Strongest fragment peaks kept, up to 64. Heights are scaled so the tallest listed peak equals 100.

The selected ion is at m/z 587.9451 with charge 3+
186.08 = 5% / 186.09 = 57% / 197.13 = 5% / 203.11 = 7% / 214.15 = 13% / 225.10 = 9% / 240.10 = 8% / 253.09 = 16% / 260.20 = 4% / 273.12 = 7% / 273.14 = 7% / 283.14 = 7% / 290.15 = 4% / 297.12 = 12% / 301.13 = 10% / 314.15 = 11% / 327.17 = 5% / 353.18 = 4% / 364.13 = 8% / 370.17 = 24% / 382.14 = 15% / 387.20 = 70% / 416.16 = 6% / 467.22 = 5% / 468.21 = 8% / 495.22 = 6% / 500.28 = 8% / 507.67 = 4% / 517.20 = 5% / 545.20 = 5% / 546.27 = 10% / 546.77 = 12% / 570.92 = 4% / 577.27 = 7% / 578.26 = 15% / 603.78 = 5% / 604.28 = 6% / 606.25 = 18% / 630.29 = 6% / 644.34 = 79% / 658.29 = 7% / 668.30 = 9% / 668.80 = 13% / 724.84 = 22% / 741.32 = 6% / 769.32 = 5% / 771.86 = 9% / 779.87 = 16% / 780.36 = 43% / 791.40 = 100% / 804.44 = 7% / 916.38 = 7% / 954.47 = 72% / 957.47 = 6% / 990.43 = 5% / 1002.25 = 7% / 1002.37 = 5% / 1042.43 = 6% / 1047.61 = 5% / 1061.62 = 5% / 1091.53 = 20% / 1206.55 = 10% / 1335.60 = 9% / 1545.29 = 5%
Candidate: GQQLEDHYFGSIPDR, 99%
Modified residues: none | Formula: C77H112N22O26 | Theoretical neutral mass: 1760.8118 Da | Share of listed intensity explained: 76% | Protein: Glutamine synthetase (glnA, Q8KCK4) | Residues whose order the peaks leave open: G1-Q2, G10-S11, D14-R15
Assigned peaks: b2 = 186.09, int DH-28 = 225.10, int DH = 253.09, y2-17 = 273.12, int HY-28 = 273.14, y2 = 290.15, b3-17 = 297.12, int HY = 301.13, b3 = 314.15, int EDH-18 = 364.13, y3-17 = 370.17, int EDH = 382.14, y3 = 387.20, int DHY = 416.16, int LEDH = 495.22, y4 = 500.28, int EDHY = 545.20, y9^2+ = 546.27, y9^2+ 13C = 546.77, y10^2+ = 603.78, y10^2+ 13C = 604.28, y6 = 644.34, y11^2+ = 668.30, y11^2+ 13C = 668.80, y12^2+ = 724.84, y13-18^2+ = 779.87, y13-17^2+ = 780.36, y7 = 791.40, y8 = 954.47, y9 = 1091.53, y10 = 1206.55, y11 = 1335.60

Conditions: organism=Chlorobaculum tepidum TLS. Recorded for this sample: material: whole cell lysate; time: 40 hours post incubation. Enzymatic digestion was performed using trypsin. Frag. method: HCD.